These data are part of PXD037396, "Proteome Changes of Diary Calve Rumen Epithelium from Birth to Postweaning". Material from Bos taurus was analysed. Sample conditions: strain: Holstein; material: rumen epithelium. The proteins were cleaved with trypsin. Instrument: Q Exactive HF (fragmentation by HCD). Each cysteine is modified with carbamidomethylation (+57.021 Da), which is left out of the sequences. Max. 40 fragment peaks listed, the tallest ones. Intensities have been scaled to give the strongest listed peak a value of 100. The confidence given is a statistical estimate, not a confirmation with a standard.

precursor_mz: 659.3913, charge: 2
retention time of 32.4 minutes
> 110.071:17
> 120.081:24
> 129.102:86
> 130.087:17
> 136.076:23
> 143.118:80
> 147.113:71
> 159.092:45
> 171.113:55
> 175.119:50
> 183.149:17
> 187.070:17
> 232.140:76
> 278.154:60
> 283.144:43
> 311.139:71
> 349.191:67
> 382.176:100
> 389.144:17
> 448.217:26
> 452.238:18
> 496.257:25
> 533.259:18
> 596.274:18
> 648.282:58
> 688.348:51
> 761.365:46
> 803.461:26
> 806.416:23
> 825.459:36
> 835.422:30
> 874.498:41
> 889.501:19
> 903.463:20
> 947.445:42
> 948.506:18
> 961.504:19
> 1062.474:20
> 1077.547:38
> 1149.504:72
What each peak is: 120.081 = imm(F), 129.102 = y1-H2O, 130.087 = y1-NH3, 147.113 = y1, 452.238 = y8-NH3++
Best match: KVVAFSPVTELK 0.60 / something unlisted 0.40